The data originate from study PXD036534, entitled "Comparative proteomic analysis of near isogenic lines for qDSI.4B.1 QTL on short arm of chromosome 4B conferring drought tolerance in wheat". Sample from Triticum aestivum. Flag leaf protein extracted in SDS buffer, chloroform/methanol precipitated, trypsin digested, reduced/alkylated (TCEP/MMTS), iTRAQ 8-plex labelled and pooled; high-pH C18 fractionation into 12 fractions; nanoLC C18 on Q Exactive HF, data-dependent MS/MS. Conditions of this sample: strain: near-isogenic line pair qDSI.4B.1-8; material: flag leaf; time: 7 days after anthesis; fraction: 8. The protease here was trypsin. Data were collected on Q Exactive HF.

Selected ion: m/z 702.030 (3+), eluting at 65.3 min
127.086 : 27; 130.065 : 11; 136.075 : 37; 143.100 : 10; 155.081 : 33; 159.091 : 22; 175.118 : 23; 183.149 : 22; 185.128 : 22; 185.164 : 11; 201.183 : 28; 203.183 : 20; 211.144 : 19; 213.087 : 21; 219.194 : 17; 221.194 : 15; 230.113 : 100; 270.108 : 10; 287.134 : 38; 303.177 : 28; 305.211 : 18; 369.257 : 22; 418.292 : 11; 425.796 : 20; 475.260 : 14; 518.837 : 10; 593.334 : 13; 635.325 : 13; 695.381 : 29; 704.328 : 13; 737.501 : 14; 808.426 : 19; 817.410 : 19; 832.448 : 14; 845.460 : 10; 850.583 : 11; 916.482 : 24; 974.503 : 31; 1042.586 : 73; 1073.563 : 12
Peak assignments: 230.113 -> y(2); 287.134 -> y(3); 737.501 -> b(1); 369.257 -> b(1)^2+; 850.583 -> b(2); 425.796 -> b(2)^2+; 518.837 -> b(3)^2+; 593.334 -> b(4)^2+; 695.381 -> b(6)^2+; 808.426 -> b(8)^2+; 213.087 -> y(2)-NH3; 270.108 -> y(3)-NH3; 159.091 -> imm W; 305.211 -> tag ion
Candidates, best first: {"[iTRAQ8plex]-K[iTRAQ8plex]IWC[Methylthio]FGPETTGPN": "confident"}
Calculated monoisotopic mass: 2103.0743 Da | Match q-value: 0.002 | Measured neutral mass: 2103.068 Da | Peptide ends: one end was not made by the enzyme | Residues whose order the peaks leave open: F5-G6, P7-E8, P12-N13